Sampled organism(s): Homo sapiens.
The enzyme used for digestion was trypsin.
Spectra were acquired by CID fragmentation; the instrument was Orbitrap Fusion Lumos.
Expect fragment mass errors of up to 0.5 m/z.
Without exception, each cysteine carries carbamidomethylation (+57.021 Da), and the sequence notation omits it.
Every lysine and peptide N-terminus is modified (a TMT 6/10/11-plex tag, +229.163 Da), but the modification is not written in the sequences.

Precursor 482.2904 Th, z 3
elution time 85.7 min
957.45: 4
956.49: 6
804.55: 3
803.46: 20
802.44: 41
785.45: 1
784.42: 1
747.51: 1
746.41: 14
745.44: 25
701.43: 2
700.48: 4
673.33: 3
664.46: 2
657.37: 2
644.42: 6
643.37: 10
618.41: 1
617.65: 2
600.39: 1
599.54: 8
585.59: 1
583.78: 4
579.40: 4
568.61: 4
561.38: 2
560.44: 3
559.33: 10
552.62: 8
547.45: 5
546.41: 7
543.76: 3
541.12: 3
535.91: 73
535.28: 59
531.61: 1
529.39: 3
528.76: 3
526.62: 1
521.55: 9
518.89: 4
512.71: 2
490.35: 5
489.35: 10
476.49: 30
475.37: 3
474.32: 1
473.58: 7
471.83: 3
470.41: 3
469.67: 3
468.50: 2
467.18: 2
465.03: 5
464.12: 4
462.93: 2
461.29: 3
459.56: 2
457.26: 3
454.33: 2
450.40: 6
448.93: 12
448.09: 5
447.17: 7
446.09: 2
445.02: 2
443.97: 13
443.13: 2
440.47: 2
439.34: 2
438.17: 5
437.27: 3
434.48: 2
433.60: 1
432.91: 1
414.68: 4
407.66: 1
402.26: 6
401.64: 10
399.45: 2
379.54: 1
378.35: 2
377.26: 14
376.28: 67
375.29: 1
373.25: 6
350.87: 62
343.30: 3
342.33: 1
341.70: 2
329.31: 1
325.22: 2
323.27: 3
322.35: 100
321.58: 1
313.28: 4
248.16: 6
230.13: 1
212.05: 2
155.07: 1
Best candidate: SEIWGPGLK - 99%
PTMs: only the fixed ones
Chemical formula: C62[13C]8H111N13[15N]2O17
Calculated mass: 1443.8491 Da
Precursor error: +0.2 ppm
Intensity explained: 63%
Backbone bonds with an ion: 6 of 8
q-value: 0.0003
Protein's organism: Homo sapiens
Neutral mass: 1443.849 Da
Residues whose order the peaks leave open: S1-I3
What each peak is: 322.35 [y4++], 350.87 [y5++], 373.25 [b4++], 376.28 [y1+], 377.26 [y1+ iso1], 401.64 [b5++], 443.97 [y6++], 476.49 [precursor-H2O+++], 489.35 [y2+], 529.39 [y3-NH3+], 535.28 [b8++], 546.41 [y3+], 559.33 [b3+], 560.44 [b3+ iso1], 643.37 [y4+], 700.48 [y5+], 701.43 [y5+ iso1], 745.44 [b4+], 746.41 [b4+ iso1], 802.44 [b5+], 803.46 [b5+ iso1], 956.49 [b7+], 957.45 [b7+ iso1]